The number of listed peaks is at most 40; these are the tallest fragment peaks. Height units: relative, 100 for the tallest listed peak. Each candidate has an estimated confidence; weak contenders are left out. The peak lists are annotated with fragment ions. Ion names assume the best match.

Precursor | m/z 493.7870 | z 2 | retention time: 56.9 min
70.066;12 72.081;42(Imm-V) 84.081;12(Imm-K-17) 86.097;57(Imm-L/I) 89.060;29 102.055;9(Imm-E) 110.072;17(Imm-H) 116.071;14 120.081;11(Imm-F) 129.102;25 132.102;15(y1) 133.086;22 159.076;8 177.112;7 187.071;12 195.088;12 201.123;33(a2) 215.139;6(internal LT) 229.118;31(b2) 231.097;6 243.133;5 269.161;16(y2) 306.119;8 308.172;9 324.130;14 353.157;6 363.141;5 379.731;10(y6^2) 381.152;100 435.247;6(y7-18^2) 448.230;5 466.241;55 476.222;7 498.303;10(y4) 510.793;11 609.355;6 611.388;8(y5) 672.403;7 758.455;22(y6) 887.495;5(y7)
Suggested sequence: VEFLTKHL, 0.99
Formula: C47H75N11O12
Precursor mass error: -0.2 ppm
Bond coverage: 6 of 7
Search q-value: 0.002
Protein: BTB/POZ domain-containing protein 1 (BTBD1, Q9H0C5)
Organism: Homo sapiens
Residues whose order the peaks leave open: T5-K6

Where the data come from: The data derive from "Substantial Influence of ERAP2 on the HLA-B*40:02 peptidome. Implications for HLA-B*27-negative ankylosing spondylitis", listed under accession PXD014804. Sample: Homo sapiens. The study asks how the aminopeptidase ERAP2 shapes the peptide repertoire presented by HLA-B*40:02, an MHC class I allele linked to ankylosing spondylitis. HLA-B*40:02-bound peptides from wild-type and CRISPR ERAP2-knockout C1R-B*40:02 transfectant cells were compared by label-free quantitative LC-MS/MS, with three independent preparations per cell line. The peptides were analyzed without enzymatic digestion. Spectra were acquired by HCD fragmentation; the instrument was Q Exactive.